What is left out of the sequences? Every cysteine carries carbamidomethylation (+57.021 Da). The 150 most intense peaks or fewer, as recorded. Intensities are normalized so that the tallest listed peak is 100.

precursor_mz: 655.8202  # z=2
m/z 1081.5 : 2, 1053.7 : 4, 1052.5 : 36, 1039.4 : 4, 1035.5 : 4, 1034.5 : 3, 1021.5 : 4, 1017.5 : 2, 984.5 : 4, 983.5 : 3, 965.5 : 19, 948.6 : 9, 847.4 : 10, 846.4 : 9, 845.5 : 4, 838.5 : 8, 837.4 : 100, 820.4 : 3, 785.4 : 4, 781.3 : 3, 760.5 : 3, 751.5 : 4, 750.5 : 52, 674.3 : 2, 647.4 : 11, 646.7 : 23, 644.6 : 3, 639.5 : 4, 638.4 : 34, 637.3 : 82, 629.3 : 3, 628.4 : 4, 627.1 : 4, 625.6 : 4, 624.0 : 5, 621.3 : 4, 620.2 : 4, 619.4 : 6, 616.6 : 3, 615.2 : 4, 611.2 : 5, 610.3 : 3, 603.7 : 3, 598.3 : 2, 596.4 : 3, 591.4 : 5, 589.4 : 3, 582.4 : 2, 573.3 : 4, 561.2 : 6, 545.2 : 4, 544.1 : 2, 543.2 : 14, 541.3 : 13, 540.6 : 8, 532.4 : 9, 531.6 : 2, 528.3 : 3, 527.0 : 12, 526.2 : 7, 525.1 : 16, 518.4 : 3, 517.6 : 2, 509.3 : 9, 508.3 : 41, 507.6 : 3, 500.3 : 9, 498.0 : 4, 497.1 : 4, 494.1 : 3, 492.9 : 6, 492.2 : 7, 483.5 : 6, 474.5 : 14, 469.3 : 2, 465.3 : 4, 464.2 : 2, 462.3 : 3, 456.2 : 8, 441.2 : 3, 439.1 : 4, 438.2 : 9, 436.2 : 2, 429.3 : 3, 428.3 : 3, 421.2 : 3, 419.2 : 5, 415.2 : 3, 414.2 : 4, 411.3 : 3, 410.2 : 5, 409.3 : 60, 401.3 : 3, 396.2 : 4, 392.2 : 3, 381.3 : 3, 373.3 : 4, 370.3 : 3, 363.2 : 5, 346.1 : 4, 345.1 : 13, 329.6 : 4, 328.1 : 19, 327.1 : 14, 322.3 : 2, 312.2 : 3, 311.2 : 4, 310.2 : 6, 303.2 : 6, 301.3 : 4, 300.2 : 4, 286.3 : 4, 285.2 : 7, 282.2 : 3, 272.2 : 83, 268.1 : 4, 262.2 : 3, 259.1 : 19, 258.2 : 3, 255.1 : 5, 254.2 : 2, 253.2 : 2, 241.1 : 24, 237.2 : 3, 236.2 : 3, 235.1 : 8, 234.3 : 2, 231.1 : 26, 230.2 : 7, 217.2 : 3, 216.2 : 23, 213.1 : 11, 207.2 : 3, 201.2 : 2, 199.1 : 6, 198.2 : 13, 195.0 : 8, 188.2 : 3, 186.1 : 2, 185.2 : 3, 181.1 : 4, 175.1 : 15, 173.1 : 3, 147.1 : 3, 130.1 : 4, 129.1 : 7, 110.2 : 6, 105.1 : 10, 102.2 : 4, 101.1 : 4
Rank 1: EESQSIEVHPR, confident, 99%
Formula: C54H87N17O21
Theoretical neutral mass: 1309.6262 Da
Backbone bonds with an ion: 9 of 10
Order not fixed by the main ion series: none
Annotated peaks: 110.2: imm H, 175.1: y1, 231.1: a2, 241.1: b2-H2O, 255.1: y2-NH3, 259.1: b2, 272.2: y2, 328.1: b3-H2O, 409.3: y3, 410.2: y3 13C, 456.2: b4-H2O, 508.3: y4, 509.3: y4 13C, 527.0: y9^2, 543.2: b5-H2O, 561.2: b5, 619.4: y5-H2O, 637.3: y5, 638.4: y5 13C, 646.7: p-H2O^2, 674.3: b6, 750.5: y6, 751.5: y6 13C, 785.4: b7-H2O, 820.4: y7-NH3, 837.4: y7, 838.5: y7 13C, 948.6: y8-NH3, 965.5: y8, 1021.5: b9-H2O, 1034.5: y9-H2O, 1035.5: y9-NH3, 1039.4: b9, 1052.5: y9, 1053.7: y9 13C

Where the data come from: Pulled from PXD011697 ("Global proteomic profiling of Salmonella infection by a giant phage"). Sample: Salmonella phage SPN3US. The study asks whether mass spectrometry can characterise the proteome of the giant Salmonella phage SPN3US during liquid infection of Salmonella Typhimurium. Cultures were infected with phage or mock-infected with buffer and sampled at several time points after infection. Whole-cell proteins were separated by SDS-PAGE and each lane was cut into slices for LC-MS/MS. Experimental condition: material: cells; medium: M9CA medium with glucose. Digestion protease: trypsin. For these measurements the instrument was Orbitrap Fusion Lumos. Low-resolution MS/MS; allow 0.5 m/z on fragment masses.